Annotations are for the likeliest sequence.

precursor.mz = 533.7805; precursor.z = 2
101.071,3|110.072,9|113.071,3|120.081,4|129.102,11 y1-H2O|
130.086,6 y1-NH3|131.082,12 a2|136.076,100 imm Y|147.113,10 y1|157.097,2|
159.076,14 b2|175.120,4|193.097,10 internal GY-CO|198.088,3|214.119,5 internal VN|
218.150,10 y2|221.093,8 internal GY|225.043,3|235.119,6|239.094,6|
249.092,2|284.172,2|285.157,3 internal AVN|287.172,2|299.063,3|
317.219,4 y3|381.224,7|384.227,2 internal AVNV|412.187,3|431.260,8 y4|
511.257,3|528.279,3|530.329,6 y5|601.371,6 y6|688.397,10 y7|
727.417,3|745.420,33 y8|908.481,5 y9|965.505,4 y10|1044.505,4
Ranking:
- TGYGSAVNVAK | 99%
Elemental formula: C46H75N13O16; Monoisotopic mass: 1065.5455 Da; Precursor neutral mass: 1065.546 Da

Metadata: The sample originates from Homo sapiens. The sample: material: liver tissue; method: LC-MS/MS, Q Exactive HF. Fragmentation = HCD.